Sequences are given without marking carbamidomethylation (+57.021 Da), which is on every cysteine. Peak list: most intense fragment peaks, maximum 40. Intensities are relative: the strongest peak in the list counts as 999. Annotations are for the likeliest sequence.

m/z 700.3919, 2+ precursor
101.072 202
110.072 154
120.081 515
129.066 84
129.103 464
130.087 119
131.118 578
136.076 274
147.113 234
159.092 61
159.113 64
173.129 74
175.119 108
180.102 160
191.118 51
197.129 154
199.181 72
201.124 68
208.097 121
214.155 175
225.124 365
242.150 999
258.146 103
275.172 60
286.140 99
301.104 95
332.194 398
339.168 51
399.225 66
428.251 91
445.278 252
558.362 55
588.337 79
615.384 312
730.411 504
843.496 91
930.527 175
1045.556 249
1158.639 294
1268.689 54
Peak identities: 101.072 immonium Q | 129.103 y1-H2O | 130.087 y1-NH3 | 147.113 y1 | 173.129 int. SI-CO | 201.124 int. SI | 214.155 a2 | 225.124 b2-NH3 | 242.150 b2 | 258.146 y2-NH3 | 275.172 y2 | 286.140 int. IN(+0.98)G | 332.194 y3 | 399.225 int. IN(+0.98)GI | 428.251 y4-NH3 | 445.278 y4 | 558.362 y5 | 615.384 y6 | 730.411 y7 | 843.496 y8 | 930.527 y9 | 1045.556 y10 | 1158.639 y11 | 1268.689 y12-H2O
Proposed sequence: IQIDSIN(+0.98)GIIGQK [near certain]
Modified residues: deamidation on N7
Elemental formula: C61H106N16O21
Monoisotopic mass: 1398.7718 Da
Backbone bonds with an ion: 11 of 12
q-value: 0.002
From protein: Mediator of RNA polymerase II transcription subunit 17, putative (PF3D7_0520200, Q8I3Q8)
Protein positions: 169-181
Species: Plasmodium falciparum

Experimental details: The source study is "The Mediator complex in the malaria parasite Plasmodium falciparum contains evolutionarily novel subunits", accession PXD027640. The sample derives from Plasmodium falciparum 3D7. Recorded for this sample: strain: 3D7; genotype: PfMed31 HA-tagged; treatment: bait: PfMed31-HA. Digest: trypsin. The measurements were made on Q Exactive.